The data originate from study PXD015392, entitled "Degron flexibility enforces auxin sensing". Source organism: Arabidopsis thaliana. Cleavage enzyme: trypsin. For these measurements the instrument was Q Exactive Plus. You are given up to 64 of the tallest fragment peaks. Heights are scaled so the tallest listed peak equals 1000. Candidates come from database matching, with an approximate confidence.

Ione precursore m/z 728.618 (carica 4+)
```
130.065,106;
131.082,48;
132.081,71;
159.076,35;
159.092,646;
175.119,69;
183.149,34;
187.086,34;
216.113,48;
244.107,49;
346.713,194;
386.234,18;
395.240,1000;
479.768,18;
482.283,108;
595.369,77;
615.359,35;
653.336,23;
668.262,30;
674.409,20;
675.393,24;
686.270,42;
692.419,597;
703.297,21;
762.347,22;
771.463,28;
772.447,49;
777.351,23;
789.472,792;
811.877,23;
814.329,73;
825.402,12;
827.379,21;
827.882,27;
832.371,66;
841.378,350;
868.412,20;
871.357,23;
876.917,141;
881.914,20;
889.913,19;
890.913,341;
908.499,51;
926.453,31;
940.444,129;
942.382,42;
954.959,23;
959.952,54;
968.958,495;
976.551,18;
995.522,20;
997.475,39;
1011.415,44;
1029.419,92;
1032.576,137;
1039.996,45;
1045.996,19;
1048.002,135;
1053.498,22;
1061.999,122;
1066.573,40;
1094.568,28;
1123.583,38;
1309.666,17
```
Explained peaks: 175.119 = y1, 482.283 = y4, 595.369 = y5, 692.419 = y6, 346.713 = y6++, 789.472 = y7, 395.240 = y7++, 1032.576 = y9, 159.076 = b2, 686.270 = b7, 814.329 = b8, 871.357 = b9, 942.382 = b10, 1029.419 = b11, 777.351 = b16++, 841.378 = b17++, 890.913 = b18++, 940.444 = b19++, 968.958 = b20++, 1061.999 = b21++, 675.393 = y6-NH3, 772.447 = y7-NH3, 479.768 = y8-NH3++, 668.262 = b7-H2O, 1011.415 = b11-H2O, 832.371 = b17-H2O++, 881.914 = b18-H2O++, 959.952 = b20-H2O++, 131.082 = a2, 216.113 = internal GW-CO, 244.107 = internal GW, 615.359 = internal PPIGLH, 653.336 = internal PPRSSQ, 159.092 = immonium W
Sequences that fit:
  SAESSSHQGASPPRSSQVVGWPPIGLHR (99%)
Modified residues: none
Chemical formula: C125H195N41O40
Intensity explained: 84%
Cleavages seen: 16 of 27
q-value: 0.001
Observed mass: 2910.443 Da